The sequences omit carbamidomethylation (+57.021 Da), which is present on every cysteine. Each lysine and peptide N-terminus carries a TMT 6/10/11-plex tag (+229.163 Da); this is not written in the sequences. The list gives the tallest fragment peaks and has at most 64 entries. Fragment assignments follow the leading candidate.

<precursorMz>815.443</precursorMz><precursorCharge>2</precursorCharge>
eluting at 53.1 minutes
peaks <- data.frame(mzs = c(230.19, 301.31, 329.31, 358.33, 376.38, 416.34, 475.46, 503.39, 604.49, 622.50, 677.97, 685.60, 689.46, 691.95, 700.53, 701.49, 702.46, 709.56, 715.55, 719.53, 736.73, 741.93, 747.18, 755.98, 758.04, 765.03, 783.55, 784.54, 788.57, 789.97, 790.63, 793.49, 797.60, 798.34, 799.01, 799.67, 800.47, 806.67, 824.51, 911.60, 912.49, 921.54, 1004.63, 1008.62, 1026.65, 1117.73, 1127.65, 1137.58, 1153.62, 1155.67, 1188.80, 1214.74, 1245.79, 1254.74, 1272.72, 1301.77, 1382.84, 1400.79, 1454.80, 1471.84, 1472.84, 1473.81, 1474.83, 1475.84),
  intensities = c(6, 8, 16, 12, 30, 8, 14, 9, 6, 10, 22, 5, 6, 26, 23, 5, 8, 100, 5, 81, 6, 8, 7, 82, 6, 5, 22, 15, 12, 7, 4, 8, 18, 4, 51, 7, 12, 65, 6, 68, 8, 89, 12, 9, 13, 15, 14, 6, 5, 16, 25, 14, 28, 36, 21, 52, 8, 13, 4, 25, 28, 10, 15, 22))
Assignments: y1 +K 376.38, y3 +FV 622.50, y4 +S 709.56, y5 +D 824.51, y6 +S 911.60, y7 +D 1026.65, y8 +T 1127.65, y9 +S 1214.74, y10 +S 1301.77, b1 +V 329.31, b2 +S 416.34, b3 +S 503.39, b5 +TD 719.53, b7 +SD 921.54, b8 +S 1008.62, b9 +F 1155.67, b10 +V 1254.74, y1-18 358.33, b6-18 788.57, b9-18 1137.58, a1 301.31, y2 or a3 475.46, p-18^2+ 806.67, y6 isotope 912.49
First choice: VSSTDSDSFVK
Match confidence: very high, 99%
Molecular formula: C65[13C]8H118N14[15N]2O25 | Calculated mass: 1628.8663 Da | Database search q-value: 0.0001 | Organism: Homo sapiens | Precursor neutral mass: 1628.871 Da | Order taken from the database: none

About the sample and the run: Origin (species): Homo sapiens. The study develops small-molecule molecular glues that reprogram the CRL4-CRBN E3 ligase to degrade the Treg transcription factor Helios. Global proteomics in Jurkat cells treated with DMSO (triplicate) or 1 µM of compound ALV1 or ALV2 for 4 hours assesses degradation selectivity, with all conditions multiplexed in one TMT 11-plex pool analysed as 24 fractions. Experimental condition: run type: fraction series; strain: Jurkat; material: cells; health: T-cell acute lymphoblastic leukemia cell line; time: 4 hours; tmt channels: vehicle (DMSO) x3, ALV1 1 µM, ALV2 1 µM; fraction: 11. Enzyme used for proteolysis: trypsin. Spectra were acquired by CID fragmentation; the instrument was Orbitrap Fusion Lumos. MS2 resolution: low (0.5 m/z tolerance).